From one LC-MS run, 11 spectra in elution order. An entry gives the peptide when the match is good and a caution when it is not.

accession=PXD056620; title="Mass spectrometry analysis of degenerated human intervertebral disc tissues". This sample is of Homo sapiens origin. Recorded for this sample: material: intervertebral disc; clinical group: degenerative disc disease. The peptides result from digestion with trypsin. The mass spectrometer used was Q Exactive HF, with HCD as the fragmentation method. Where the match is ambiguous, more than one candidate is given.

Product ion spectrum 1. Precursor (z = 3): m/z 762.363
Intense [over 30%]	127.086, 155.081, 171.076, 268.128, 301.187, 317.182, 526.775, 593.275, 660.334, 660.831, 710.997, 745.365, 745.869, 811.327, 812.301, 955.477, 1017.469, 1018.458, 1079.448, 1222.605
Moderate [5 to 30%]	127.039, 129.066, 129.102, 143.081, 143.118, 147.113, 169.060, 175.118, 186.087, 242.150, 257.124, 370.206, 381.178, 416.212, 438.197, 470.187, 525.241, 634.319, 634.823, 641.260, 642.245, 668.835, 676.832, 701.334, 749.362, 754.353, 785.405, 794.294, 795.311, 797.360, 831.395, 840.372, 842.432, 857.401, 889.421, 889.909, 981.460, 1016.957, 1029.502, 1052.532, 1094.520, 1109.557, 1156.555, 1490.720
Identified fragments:
  129.10 a2
  147.11 y1
  268.13 GPP[Oxidation] internal
  301.19 y3
  370.21 PSGK internal
  381.18 P[Oxidation]GPP[Oxidation] internal
  416.21 y4
  438.20 P[Oxidation]GPP[Oxidation]G internal
  526.78 y11²⁺
  660.33 y14²⁺
  660.83 y14²⁺+i
  745.37 y16²⁺
  745.87 y16²⁺+i
  785.41 y8
  842.43 y9
  955.48 y10
  1052.53 y11
  1109.56 y12
  1222.61 y13
Candidate sequences:
#1 VGPP[Oxidation]GSNGNP[Oxidation]GPP[Oxidation]GPP[Oxidation]GPSGKDGPK (less likely, 35%)
#2 something unlisted (more likely than not, 65%)
Precursor neutral mass: 2284.067 Da

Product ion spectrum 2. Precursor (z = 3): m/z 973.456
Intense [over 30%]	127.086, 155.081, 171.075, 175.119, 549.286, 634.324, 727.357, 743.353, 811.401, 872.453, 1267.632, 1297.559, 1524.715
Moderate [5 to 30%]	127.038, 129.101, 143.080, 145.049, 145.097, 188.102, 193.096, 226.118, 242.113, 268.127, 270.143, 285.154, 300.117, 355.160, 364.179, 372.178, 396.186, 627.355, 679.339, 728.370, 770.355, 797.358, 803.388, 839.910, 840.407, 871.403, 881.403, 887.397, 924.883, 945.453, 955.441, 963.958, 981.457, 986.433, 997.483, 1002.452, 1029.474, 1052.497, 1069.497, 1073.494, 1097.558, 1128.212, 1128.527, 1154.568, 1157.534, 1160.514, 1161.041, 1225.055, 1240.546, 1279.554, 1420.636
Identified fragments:
  127.09 a2
  143.08 P[Oxidation]G-CO internal
  155.08 b2
  171.08 P[Oxidation]G internal
  175.12 y1
  226.12 PQ internal
  242.11 SGP internal
  268.13 GPP[Oxidation] internal
  355.16 SGPP[Oxidation] internal
  396.19 P[Oxidation]GPQ internal
  549.29 y11²⁺
  627.36 y6
  634.32 y13²⁺
  797.36 b10-H2O
  811.40 y17²⁺
  839.91 y18²⁺
  840.41 y18²⁺+i
  872.45 y9
  1052.50 y23²⁺
  1097.56 y11
  1154.57 y12
  1240.55 b15
  1267.63 y13
  1279.55 b16-H2O
  1297.56 b16
  1524.72 y16
Candidate sequences:
#1 GPTGSP[Oxidation]GTSGPP[Oxidation]GSAGPP[Oxidation]GSP[Oxidation]GPQGSTGPQGIR (less likely, 35%)
#2 something unlisted (more likely than not, 65%)
Precursor neutral mass: 2917.346 Da

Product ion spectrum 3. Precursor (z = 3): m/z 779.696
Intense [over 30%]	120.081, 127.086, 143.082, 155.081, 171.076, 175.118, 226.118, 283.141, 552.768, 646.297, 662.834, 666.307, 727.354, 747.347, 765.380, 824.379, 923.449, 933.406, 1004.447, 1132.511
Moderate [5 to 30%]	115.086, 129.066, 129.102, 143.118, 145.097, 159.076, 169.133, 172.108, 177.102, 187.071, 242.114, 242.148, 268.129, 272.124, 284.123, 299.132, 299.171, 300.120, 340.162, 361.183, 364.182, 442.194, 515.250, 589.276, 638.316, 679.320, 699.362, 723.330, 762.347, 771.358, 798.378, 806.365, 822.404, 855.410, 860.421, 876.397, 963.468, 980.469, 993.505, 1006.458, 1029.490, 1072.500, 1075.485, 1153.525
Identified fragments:
  159.08 b2
  175.12 y1
  272.12 b3
  283.14 GPQ internal
  284.12 GP[Oxidation]P[Oxidation] internal
  340.16 GPQG internal
  361.18 y3
  442.19 b5
  589.28 y5
  646.30 y6
  679.32 y14²⁺
  747.35 y7
  798.38 y17-NH3²⁺
  806.37 b9-H2O
  824.38 b9
  876.40 y8
  923.45 b10
  933.41 y9
  980.47 b11
  1004.45 y10
  1075.49 y11
  1132.51 y12
Candidate sequences:
#1 TGP[Oxidation]P[Oxidation]GP[Oxidation]P[Oxidation]GVVGPQGAAGETGPMGER (more likely than not, 75%)
#2 something unlisted (less likely, 25%)
Precursor neutral mass: 2336.066 Da

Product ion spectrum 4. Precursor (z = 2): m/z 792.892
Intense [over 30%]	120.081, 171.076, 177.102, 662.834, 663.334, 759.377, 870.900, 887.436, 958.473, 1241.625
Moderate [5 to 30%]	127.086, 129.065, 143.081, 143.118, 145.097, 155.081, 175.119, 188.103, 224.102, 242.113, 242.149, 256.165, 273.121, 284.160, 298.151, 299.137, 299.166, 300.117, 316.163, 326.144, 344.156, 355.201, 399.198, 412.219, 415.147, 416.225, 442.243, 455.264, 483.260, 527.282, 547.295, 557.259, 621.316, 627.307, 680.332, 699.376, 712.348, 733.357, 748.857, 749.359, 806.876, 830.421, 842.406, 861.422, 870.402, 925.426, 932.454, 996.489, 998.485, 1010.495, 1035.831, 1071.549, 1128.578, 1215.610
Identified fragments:
  120.08 imm F
  175.12 y1
  188.10 a3
  242.11 GAP[Oxidation] internal
  242.15 GIA internal
  273.12 b4
  284.16 P[Oxidation]GI internal
  299.14 GAP[Oxidation]G internal
  316.16 a5
  326.14 b5-H2O
  344.16 b5
  412.22 P[Oxidation]GIAG internal
  442.24 y4
  621.32 y13²⁺
  627.31 b8
  680.33 b9-H2O
  712.35 y16-NH3²⁺
  759.38 y7
  830.42 y8
  870.40 y9-NH3
  887.44 y9
  958.47 y10
  1071.55 y11
  1128.58 y12
  1241.63 y13
Candidate sequences:
#1 GSAGAP[Oxidation]GIAGAP[Oxidation]GFP[Oxidation]GPR (more likely than not, 70%)
#2 something unlisted (less likely, 30%)
Precursor neutral mass: 1583.769 Da

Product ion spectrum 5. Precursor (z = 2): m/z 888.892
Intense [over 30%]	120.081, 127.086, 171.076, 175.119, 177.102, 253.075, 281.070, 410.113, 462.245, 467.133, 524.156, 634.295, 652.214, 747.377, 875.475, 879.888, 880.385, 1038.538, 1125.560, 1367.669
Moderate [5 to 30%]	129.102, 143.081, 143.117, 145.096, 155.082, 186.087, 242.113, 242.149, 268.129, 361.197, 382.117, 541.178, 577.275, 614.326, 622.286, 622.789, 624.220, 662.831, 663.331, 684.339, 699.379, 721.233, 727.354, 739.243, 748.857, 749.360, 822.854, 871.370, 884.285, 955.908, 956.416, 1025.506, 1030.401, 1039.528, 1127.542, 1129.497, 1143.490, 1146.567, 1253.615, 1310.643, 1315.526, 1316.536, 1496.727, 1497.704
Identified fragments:
  175.12 y1
  186.09 GQ internal
  253.08 a2
  281.07 b2
  361.20 y2
  382.12 a3
  410.11 b3
  462.25 y3
  467.13 b4
  524.16 b5
  577.28 y4
  624.22 a6
  634.30 y5
  652.21 b6
  684.34 y12²⁺
  721.23 b7-H2O
  739.24 b7
  747.38 y6
  748.86 y13²⁺
  749.36 y13²⁺+i
  875.48 y7
  879.89 precursor-H2O²⁺
  880.39 precursor-NH3²⁺
  1030.40 b9
  1038.54 y8
  1125.56 y9
  1143.49 b10
  1253.62 y10
  1310.64 y11
  1315.53 b12
  1316.54 b12+i
  1367.67 y12
  1496.73 y13
Candidate sequences:
#1 C[Pyro-carbamidomethyl]HEGGQSYKIGDTWR (more likely than not, 75%)
#2 something unlisted (less likely, 25%)
Precursor neutral mass: 1775.769 Da

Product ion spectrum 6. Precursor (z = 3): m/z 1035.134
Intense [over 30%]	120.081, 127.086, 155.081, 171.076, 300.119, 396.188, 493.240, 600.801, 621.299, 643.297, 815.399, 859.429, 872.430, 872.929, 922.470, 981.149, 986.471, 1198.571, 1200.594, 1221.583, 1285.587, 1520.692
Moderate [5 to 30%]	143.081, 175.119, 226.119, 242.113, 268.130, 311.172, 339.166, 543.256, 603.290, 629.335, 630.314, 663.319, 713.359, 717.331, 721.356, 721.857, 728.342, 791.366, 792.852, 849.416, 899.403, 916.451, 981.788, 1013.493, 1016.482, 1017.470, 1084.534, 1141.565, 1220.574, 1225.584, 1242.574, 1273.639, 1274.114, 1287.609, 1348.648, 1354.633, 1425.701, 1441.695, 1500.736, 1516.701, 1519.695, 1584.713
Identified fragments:
  120.08 imm F
  127.09 a2
  155.08 b2
  175.12 y1
  226.12 GPA internal
  242.11 GAP[Oxidation] internal
  268.13 b3
  300.12 P[Oxidation]GE internal
  339.17 P[Oxidation]GPA internal
  396.19 P[Oxidation]GPQ internal
  493.24 b6
  603.29 b8-H2O
  621.30 b8
  643.30 y13²⁺
  717.33 y7
  791.37 b10
  792.85 y16²⁺
  922.47 y10-CH4SO
  986.47 y10
  1016.48 b12
  1220.57 b14
  1221.58 y13-CH4SO
  1285.59 y13
  1348.65 b15
  1519.70 b17
  1520.69 y16-CH4SO
  1584.71 y16
Candidate sequences:
#1 GPP[Oxidation]GPAGAP[Oxidation]GPQGFQGNP[Oxidation]GEP[Oxidation]GEP[Oxidation]GVSGPM[Oxidation]GPR (less likely, 35%)
#2 something unlisted (more likely than not, 65%)
Precursor neutral mass: 3102.380 Da

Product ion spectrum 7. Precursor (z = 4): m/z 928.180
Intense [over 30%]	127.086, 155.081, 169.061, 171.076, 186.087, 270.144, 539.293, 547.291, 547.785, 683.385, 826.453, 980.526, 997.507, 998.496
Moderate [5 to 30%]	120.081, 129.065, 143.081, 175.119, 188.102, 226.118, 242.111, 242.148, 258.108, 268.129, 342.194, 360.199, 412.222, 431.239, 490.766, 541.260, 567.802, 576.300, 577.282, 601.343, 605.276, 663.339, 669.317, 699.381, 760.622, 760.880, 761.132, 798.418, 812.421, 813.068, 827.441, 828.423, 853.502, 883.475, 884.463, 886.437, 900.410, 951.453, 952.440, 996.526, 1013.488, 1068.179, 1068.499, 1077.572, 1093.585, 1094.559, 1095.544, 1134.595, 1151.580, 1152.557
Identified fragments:
  129.07 b2
  175.12 y1
  226.12 GPA internal
  242.11 AGP[Oxidation] internal
  242.15 GLA internal
  258.11 b3
  360.20 y3
  431.24 y4
  490.77 y10²⁺
  539.29 y11²⁺
  541.26 b6
  567.80 y12²⁺
  601.34 y6
  669.32 b7
  826.45 y8
  883.48 y9
  951.45 b11
  980.53 y10
  1077.57 y11
  1134.60 y12
Candidate sequences:
#1 AGEP[Oxidation]GLQGPAGP[Oxidation]P[Oxidation]GEKGEP[Oxidation]GDDGPSGAEGPPGPQGLAGQR (less likely, 15%)
#2 AGEP[Oxidation]GLQGPAGPP[Oxidation]GEKGEP[Oxidation]GDDGP[Oxidation]SGAEGPPGPQGLAGQR (less likely, 15%)
#3 something unlisted (more likely than not, 70%)
The peaks do not settle the modification site.
Precursor neutral mass: 3708.691 Da

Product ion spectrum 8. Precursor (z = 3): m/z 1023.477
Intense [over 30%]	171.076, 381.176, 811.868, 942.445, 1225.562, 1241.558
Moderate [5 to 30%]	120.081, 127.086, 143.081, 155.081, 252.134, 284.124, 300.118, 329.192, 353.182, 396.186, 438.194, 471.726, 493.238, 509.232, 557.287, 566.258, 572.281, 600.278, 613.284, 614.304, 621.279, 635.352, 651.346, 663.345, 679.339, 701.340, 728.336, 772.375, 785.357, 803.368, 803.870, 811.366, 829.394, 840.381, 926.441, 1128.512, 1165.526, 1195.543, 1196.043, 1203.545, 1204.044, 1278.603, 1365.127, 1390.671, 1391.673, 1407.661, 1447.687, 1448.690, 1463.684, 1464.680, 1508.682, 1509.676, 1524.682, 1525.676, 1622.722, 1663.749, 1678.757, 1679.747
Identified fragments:
  120.08 imm F
  252.13 PGP internal
  284.12 GEP internal
  300.12 P[Oxidation]GE internal
  329.19 y3
  381.18 P[Oxidation]GPP[Oxidation] internal
  396.19 QGPP[Oxidation] internal
  471.73 y10²⁺
  493.24 PP[Oxidation]GAPG internal
  509.23 P[Oxidation]GPP[Oxidation]GA internal
  557.29 y5
  613.28 y13²⁺
  614.30 y6
  651.35 a8
  679.34 b8
  701.34 y7
  772.38 y8
  811.37 y17²⁺
  811.87 y17²⁺+i
  829.39 y9
  942.45 y10
  1128.51 y12
  1195.54 y25²⁺
  1196.04 y25²⁺+i
  1225.56 y13
  1390.67 b15
  1391.67 b15+i
  1447.69 b16
  1448.69 b16+i
  1524.68 y16
  1525.68 y16+i
  1678.76 y18
  1679.75 y18+i
Candidate sequences:
#1 GLP[Oxidation]GPP[Oxidation]GAPGPQGFQGPP[Oxidation]GEPGEP[Oxidation]GASGPMGPR (less likely, 20%)
#2 GLP[Oxidation]GPPGAP[Oxidation]GPQGFQGPP[Oxidation]GEPGEP[Oxidation]GASGPMGPR (less likely, 15%)
#3 something unlisted (more likely than not, 65%)
The peaks do not settle the modification site.
Precursor neutral mass: 3067.409 Da

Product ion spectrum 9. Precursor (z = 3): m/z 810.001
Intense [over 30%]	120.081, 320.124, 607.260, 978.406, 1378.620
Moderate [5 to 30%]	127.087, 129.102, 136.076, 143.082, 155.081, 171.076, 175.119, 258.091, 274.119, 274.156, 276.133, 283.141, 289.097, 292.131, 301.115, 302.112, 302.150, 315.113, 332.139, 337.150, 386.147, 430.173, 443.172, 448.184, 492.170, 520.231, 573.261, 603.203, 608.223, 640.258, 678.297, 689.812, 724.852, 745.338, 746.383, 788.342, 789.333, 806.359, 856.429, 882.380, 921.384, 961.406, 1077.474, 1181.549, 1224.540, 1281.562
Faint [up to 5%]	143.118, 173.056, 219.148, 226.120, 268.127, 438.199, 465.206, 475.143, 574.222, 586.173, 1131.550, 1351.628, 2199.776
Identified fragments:
  120.08 imm F
  127.09 GP-CO internal
  155.08 GP internal
  173.06 b2
  175.12 y1
  226.12 QP internal
  258.09 PC[Carbamidomethyl] internal
  276.13 FQ internal
  283.14 QPG internal
  289.10 QC[Carbamidomethyl] internal
  292.13 a3
  301.12 GDQ internal
  302.11 b3-H2O
  302.15 PGF internal
  315.11 C[Carbamidomethyl]GP internal
  320.12 b3
  386.15 PC[Carbamidomethyl]Q internal
  430.17 b4-H2O
  443.17 QC[Carbamidomethyl]GP internal
  448.18 b4
  475.14 C[Carbamidomethyl]GPC[Carbamidomethyl] internal
  520.23 y4
  607.26 y5
  678.30 y6
  689.81 y13²⁺
  788.34 y7-H2O
  789.33 y7-NH3
  806.36 y7
  882.38 y16²⁺
  921.38 y8
  978.41 y9
  1077.47 y10
  1224.54 y11
  1281.56 y12
  1378.62 y13
Candidate sequences:
#1 [Formyl]-GSFQC[Carbamidomethyl]GPC[Carbamidomethyl]QPGFVGDQASGC[Carbamidomethyl]QR (more likely than not, 80%)
#2 something unlisted (less likely, 20%)
Precursor neutral mass: 2426.981 Da

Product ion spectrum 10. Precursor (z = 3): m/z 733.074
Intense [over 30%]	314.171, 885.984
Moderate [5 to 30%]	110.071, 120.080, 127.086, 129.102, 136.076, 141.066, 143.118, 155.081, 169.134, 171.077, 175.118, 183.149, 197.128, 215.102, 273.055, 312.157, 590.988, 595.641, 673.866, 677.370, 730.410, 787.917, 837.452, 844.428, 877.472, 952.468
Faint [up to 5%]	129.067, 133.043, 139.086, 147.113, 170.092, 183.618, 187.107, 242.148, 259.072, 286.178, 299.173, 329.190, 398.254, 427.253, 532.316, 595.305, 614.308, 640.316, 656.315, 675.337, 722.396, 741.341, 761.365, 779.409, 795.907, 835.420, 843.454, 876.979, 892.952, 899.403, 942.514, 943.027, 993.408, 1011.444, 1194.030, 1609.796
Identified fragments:
  110.07 imm H
  127.09 PG-CO internal
  155.08 PG internal
  169.13 PV-CO internal
  175.12 y1
  187.11 a2
  197.13 PV internal
  215.10 b2
  286.18 a3
  312.16 PVN[Deamidated] internal
  314.17 b3
  427.25 b4
  532.32 y9²⁺
  673.87 y12²⁺
  730.41 y13²⁺
  779.41 y14-NH3²⁺
  787.92 y14²⁺
  837.45 y15²⁺
  876.98 y16-H2O²⁺
  877.47 y16-NH3²⁺
  885.98 y16²⁺
  942.51 y17²⁺
Candidate sequences:
#1 VDVIPVN[Deamidated]LPGEHGQRLPISR (highly likely, 90%)
Mods: deamidation on N7
Formula: C97H161N29O29
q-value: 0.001
Source protein: Fibronectin (FN1, P02751)
Protein positions: 939-958
Precursor neutral mass: 2196.200 Da
Residues the ladder does not order: V1-D2, P9-E11, H12-S19

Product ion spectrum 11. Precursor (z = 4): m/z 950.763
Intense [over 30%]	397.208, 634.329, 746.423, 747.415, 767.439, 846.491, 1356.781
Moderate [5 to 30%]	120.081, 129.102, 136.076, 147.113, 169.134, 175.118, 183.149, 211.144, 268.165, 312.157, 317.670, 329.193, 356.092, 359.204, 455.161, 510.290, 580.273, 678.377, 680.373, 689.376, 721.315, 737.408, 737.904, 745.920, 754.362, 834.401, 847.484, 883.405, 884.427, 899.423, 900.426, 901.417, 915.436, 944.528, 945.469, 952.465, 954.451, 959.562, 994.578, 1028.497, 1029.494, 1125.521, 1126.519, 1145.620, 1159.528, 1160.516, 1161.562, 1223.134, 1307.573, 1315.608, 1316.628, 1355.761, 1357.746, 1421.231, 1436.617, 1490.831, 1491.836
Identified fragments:
  120.08 imm F
  175.12 y1
  268.17 APV internal
  317.67 y6²⁺
  397.21 PLGE internal
  510.29 PLGEL internal
  634.33 y6
  678.38 y13²⁺
  680.37 b13-H2O²⁺
  689.38 b13²⁺
  737.41 b14-NH3²⁺
  737.90 b14-NH3²⁺+i
  745.92 b14²⁺
  746.42 b14²⁺+i
  747.42 y7
  846.49 y8
  959.56 y9
  1145.62 y11
  1355.76 y13
  1490.83 b14
  1491.84 b14+i
Candidate sequences:
#1 KAPVILHTSQSNTIPLGELEDEAPLGELVLPSGAFR via the M+1 peak (highly likely, 90%)
Mods: none
Formula: C170H276N44O54
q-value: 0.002
Source protein: Cartilage intermediate layer protein 2 (CILP2, Q8IUL8)
Protein positions: 557-592
Precursor neutral mass: 3799.023 Da (M+1 peak)
Residues the ladder does not order: K1-T13, P15-A23, P24-L25, G26-E27, P31-F35